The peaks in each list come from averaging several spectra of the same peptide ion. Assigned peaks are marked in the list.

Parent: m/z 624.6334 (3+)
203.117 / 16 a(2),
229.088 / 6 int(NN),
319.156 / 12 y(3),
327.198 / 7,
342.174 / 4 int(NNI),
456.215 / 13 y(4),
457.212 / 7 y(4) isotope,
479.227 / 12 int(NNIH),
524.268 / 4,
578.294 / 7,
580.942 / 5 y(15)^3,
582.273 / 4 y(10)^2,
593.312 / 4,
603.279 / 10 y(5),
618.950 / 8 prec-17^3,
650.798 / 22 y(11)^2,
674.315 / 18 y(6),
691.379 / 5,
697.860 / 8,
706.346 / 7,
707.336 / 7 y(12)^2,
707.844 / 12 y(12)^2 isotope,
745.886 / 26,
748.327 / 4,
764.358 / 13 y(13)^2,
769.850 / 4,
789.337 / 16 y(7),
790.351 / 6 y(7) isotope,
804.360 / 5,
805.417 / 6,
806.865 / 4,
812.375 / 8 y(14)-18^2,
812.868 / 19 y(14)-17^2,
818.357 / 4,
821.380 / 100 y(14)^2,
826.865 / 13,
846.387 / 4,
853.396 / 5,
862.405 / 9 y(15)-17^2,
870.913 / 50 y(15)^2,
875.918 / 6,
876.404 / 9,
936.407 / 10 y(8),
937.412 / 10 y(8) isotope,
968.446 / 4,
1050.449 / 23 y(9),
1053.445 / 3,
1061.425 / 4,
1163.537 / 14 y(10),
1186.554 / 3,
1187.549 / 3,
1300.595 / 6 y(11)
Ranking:
  MVNNIHLNFDAFHGDK, 0.99
Modifications: none
Calculated monoisotopic mass: 1870.8785 Da
Bonds covered: 13 of 15
Order not shown by the fragments: G14-K16

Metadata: In terms of species, the sample is from Zea mays. Fragmentation was carried out by CID.